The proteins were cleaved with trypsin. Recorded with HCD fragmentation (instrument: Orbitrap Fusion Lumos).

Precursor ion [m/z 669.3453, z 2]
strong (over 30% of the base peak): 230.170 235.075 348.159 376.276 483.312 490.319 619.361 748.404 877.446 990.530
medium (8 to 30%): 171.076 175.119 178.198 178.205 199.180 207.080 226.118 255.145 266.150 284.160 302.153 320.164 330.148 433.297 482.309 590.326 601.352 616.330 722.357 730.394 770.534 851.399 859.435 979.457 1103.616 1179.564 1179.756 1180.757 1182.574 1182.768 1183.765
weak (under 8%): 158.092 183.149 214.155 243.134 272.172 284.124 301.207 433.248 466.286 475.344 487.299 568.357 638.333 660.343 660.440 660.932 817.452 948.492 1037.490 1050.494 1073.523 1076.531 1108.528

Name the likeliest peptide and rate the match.
M(+15.99)SLIEEEGGK(+229.16) - confident, 99%

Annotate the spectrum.
376.276 (y1); 433.297 (y2); 490.319 (y3); 619.361 (y4); 748.404 (y5); 877.446 (y6); 990.530 (y7); 1103.616 (y8); 235.075 (b2); 348.159 (b3); 601.352 (y4-H2O); 730.394 (y5-H2O); 859.435 (y6-H2O); 171.076 (b2-CH4SO); 284.160 (b3-CH4SO); 330.148 (b3-H2O); 207.080 (a2); 320.164 (a3); 660.343 (parent-H2O^2+); 243.134 (int IE); 230.170 (tag ion)

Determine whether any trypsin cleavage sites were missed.
No.

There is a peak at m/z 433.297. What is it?
Ion: y2. m/z: 433.297. Corresponds to the last 2 residues (GK), charge 1+.

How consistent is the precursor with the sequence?
The deviation from the calculated m/z of 669.3446 is +1.0 ppm.

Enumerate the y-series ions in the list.
y1, y2, y3, y4, y5, y6, y7 and y8.